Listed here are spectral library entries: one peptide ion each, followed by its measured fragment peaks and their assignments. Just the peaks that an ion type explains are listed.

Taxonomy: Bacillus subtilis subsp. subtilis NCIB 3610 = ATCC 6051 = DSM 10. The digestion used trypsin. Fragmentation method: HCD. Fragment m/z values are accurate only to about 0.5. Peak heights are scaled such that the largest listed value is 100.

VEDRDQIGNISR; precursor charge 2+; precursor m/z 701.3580
  (201.04,23) (a(2))
  (245.16,14) (y(2)-NH3)
  (316.32,33) (a(3))
  (500.28,15) (b(4))
  (529.72,50) (y(9)^2)
  (546.28,20) (y(5))
  (587.46,100) (y(10)^2)
  (615.29,28) (b(5))
  (659.35,15) (y(6))
  (692.65,23) (precursor-H2O^2)
  (787.32,23) (y(7))
  (1027.40,17) (b(9))
How sure: confident

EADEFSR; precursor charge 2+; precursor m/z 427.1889
  (201.15,10) (b(2))
  (244.05,3) (y(2)-H2O)
  (245.13,44) (y(2)-NH3)
  (262.13,70) (y(2))
  (288.16,9) (a(3))
  (298.14,23) (b(3)-H2O)
  (318.17,11) (y(5)-H2O^2)
  (391.26,7) (y(3)-H2O)
  (392.18,7) (y(3)-NH3)
  (409.16,100) (y(3))
  (410.14,16) (y(3) iso1)
  (520.17,28) (y(4)-H2O)
  (538.14,41) (y(4))
  (539.13,8) (y(4) iso1)
  (635.19,9) (y(5)-H2O)
  (653.22,58) (y(5))
  (654.24,10) (y(5) iso1)
  (724.18,10) (y(6))
How sure: confident

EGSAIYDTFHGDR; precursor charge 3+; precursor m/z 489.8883
  (347.07,84) (y(3))
  (366.53,42) (y(6)^2)
  (424.36,65) (y(7)^2)
  (484.20,92) (y(4))
  (505.67,100) (y(8)^2)
  (631.14,44) (y(5))
  (732.21,52) (y(6))
  (847.30,61) (y(7))
How sure: confident